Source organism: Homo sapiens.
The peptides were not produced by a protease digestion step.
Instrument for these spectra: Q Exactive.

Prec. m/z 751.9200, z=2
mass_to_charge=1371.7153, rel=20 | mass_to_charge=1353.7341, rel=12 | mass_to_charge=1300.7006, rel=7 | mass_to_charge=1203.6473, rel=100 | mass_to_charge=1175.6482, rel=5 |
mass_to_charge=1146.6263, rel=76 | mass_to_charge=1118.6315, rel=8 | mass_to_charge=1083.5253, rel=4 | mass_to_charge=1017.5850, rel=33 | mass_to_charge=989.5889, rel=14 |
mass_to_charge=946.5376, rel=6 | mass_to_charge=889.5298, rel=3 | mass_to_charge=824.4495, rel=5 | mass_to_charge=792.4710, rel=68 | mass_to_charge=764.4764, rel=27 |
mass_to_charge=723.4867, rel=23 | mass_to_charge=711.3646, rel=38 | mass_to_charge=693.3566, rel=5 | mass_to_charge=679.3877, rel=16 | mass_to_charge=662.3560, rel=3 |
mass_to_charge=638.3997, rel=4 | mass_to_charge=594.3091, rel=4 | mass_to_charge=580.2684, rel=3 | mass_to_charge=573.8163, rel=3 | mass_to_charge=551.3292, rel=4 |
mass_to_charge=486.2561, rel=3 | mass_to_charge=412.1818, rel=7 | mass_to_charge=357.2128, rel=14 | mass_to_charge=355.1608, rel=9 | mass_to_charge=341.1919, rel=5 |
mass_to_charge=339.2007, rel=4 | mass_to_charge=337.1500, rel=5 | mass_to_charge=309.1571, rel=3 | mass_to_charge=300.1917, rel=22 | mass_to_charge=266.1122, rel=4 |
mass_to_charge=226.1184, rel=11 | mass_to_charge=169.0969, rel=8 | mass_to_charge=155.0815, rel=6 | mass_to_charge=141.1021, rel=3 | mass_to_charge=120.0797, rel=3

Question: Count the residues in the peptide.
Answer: It contains 15 residues.

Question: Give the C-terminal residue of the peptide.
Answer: Leucine or isoleucine [L/I].

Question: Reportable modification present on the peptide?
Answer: No, there is none to report.

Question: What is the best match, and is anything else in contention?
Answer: SPRPLQLPGAEGPAI (99%)

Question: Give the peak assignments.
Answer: internal PA-28 = 141.10, internal PG = 155.08, internal PA = 169.10, internal PGA = 226.12, y(3) = 300.19, y(4)-18 = 339.20, b(3) = 341.19, internal PGAE = 355.16, y(4) = 357.21, internal PGAEG = 412.18, y(5) = 486.26, b(5) = 551.33, b(11)^2 = 573.82, b(6)-17 = 662.36, b(6) = 679.39, y(8)-18 = 693.36, y(8) = 711.36, a(7) = 764.48, b(7) = 792.47, y(9) = 824.45, b(8) = 889.53, b(9) = 946.54, a(10) = 989.59, b(10) = 1017.59, a(11) = 1118.63, b(11) = 1146.63, a(12) = 1175.65, b(12) = 1203.65, b(13) = 1300.70, b(14)-18 = 1353.73

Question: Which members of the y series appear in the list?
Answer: y3, y4, y5, y8 and y9.